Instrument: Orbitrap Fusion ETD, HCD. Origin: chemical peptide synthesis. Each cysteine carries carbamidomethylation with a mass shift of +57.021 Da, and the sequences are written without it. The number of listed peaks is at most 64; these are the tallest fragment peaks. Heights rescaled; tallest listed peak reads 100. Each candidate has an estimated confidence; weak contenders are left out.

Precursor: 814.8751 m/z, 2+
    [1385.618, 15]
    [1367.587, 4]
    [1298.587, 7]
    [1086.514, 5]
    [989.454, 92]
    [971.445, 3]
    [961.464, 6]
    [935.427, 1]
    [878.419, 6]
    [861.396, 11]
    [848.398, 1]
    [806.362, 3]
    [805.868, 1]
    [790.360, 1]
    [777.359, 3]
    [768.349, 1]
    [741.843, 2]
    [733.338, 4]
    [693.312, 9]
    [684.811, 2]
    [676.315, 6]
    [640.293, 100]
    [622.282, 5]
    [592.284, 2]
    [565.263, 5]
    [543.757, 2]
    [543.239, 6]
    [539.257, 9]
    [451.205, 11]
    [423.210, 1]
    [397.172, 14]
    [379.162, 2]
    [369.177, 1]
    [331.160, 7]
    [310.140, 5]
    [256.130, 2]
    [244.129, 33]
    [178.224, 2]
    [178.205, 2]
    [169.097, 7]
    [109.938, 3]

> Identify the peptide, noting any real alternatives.
GAGAGHPGAGGAQPPDSPAG
Est. probability: 99%
Competing matches: none

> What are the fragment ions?
| m/z | ion |
|---|---|
| 169.10 | int PA |
| 244.13 | y3 |
| 256.13 | int SPA |
| 310.14 | int PPD |
| 331.16 | y4 |
| 397.17 | int PPDS |
| 423.21 | a6 |
| 451.21 | b6 |
| 543.24 | y6 |
| 543.76 | b14²⁺ |
| 565.26 | int PPDSPA |
| 592.28 | b15²⁺ |
| 622.28 | y7-H2O |
| 640.29 | y7 |
| 676.32 | b9 |
| 693.31 | b17²⁺ |
| 733.34 | b10 |
| 741.84 | b18²⁺ |
| 768.35 | y8 |
| 777.36 | b19²⁺ |
| 790.36 | b11 |
| 805.87 | p-H2O²⁺ |
| 806.36 | p-NH3²⁺ |
| 861.40 | b12 |
| 935.43 | y11-H2O |
| 961.46 | a13 |
| 971.45 | b13-H2O |
| 989.45 | b13 |
| 1086.51 | b14 |
| 1298.59 | b16 |
| 1385.62 | b17 |

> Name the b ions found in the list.
b6, b9, b10, b11, b12, b13, b14, b15, b16, b17, b18 and b19.

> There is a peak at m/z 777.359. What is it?
m/z 777.359 corresponds to b19²⁺, i.e. the first 19 residues (GAGAGHPGAGGAQPPDSPA), charge 2+.

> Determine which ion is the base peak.
At m/z 640.293 the ion is y7, which denotes the last 7 residues (PPDSPAG), charge 1+.